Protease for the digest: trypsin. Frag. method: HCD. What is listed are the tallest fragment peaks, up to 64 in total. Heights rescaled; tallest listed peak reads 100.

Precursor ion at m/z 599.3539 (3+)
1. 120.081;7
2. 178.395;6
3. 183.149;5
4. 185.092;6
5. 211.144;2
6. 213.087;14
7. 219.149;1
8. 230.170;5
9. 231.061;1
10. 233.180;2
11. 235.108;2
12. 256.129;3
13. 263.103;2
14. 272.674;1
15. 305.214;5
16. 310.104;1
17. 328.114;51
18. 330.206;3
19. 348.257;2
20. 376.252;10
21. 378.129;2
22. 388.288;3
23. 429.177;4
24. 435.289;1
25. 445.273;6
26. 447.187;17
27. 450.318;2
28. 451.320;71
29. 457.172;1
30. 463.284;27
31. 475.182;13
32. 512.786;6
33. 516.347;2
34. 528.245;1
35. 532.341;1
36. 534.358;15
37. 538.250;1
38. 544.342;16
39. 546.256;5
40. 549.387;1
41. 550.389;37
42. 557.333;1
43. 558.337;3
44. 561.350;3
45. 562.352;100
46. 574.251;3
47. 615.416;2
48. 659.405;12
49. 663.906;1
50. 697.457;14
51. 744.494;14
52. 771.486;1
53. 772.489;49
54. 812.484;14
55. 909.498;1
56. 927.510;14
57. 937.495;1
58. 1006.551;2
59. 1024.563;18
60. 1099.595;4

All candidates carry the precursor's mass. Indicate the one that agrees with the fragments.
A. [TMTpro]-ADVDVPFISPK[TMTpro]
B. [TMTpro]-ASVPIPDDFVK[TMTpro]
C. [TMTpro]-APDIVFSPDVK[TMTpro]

It's B: [TMTpro]-ASVPIPDDFVK[TMTpro]. Totals of matched b and y ions: 2 for A, 13 for B and 3 for C.

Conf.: confident
Annotation: y_1 451.320; y_2 550.389; y_3 697.457; y_4 812.484; y_5 927.510; y_6 1024.563; y_6++ 512.786; b_1 376.252; b_2 463.284; b_3 562.352; b_4 659.405; b_5 772.489; b_8 1099.595; y_5-H2O 909.498; y_6-H2O 1006.551; b_2-H2O 445.273; b_3-H2O 544.342; a_1 348.257; a_2 435.289; a_3 534.358; a_5 744.494; int. PI-CO 183.149; int. PD-CO 185.092; int. PI 211.144; int. PD 213.087; int. DD 231.061; int. DF-CO 235.108; int. DF 263.103; int. PDD 328.114; int. DDF 378.129; int. PDDF 475.182; int. PIPDD 538.250; int. PDDFV 574.251; Imm-F 120.081; cleaved tag 305.214